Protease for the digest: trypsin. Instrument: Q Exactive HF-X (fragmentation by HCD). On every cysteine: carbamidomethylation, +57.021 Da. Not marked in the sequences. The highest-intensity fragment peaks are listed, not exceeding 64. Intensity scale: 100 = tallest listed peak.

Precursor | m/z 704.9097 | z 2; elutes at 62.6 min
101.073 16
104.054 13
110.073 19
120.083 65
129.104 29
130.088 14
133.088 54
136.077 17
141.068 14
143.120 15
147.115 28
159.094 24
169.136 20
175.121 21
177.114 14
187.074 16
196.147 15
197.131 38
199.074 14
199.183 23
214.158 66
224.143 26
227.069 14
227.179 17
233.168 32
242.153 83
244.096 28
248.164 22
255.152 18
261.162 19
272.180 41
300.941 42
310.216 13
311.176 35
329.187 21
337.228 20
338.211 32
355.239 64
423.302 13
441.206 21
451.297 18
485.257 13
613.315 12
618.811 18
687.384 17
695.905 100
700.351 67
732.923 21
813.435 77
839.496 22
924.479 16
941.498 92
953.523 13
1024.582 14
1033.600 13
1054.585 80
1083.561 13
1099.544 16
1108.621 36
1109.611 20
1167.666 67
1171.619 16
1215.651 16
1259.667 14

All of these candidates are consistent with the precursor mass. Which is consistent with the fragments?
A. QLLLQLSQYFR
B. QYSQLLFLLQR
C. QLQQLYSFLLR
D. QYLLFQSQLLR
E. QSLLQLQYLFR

The answer is A, QLLLQLSQYFR.

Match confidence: firm, 99%
Annotated peaks: 101.073 -> a1, 120.083 -> imm F, 136.077 -> imm Y, 175.121 -> y1, 199.183 -> int. LL-CO, 214.158 -> a2, 224.143 -> b2-H2O, 227.179 -> int. LL, 242.153 -> b2, 311.176 -> int. QLS-H2O, 329.187 -> int. QLS, 337.228 -> b3-H2O, 338.211 -> b3-NH3, 355.239 -> b3, 451.297 -> b4-NH3, 485.257 -> y3, 613.315 -> y4, 695.905 -> p-H2O++, 700.351 -> y5, 813.435 -> y6, 941.498 -> y7, 1054.585 -> y8, 1167.666 -> y9